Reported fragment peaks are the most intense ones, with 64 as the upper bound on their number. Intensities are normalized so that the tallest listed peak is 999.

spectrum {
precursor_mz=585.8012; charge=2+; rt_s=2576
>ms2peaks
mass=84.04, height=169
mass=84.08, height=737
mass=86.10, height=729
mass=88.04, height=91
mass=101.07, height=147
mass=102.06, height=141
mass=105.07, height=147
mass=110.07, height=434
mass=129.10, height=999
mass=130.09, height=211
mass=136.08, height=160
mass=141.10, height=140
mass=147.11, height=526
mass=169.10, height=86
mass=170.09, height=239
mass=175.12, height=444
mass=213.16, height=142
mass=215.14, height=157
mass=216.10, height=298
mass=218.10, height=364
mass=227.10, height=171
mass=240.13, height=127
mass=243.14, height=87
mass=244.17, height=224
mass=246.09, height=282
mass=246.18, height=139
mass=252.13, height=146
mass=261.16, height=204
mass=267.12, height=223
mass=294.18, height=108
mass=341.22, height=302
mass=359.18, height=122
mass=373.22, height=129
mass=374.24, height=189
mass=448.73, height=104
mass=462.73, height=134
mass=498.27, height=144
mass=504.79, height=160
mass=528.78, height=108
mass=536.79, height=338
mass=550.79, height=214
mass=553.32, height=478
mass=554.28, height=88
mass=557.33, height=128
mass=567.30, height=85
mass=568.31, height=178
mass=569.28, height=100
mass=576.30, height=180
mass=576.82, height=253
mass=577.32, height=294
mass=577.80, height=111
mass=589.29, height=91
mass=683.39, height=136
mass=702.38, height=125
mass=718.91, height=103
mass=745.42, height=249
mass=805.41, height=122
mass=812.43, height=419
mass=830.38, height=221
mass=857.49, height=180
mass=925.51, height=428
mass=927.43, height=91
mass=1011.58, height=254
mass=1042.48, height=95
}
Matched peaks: 129.10 (y1-H2O) | 84.08 (imm. K-NH3) | 86.10 (imm. L/I) | 147.11 (y1) | 925.51 (y8) | 812.43 (y7) | 218.10 (a2) | 341.22 (y3) | 246.09 (b2) | 244.17 (y2) | 830.38 (b7) | 130.09 (y1-NH3) | 84.04 (imm. E-H2O) | 102.06 (imm. E) | 359.18 (b3) | 528.78 (y9++) | 927.43 (b8)
Sequences that fit:
  NMLGEREPPK (very strong, 99%)
Elemental formula: C49H83N15O16S | Theoretical neutral mass: 1169.5863 Da | Precursor mass error: +1.3 ppm | Intensity explained: 42% | Source protein: Zinc finger CCHC-type and RNA-binding motif-containing protein 1 (ZCRB1, Q8TBF4) | Species: Homo sapiens | Measured neutral mass: 1169.588 Da | Residues whose order the peaks leave open: G4-E7

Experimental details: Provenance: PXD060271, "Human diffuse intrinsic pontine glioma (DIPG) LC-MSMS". Sample from Homo sapiens. Digestion protease: trypsin. Spectra were acquired by HCD fragmentation; the instrument was Q Exactive HF.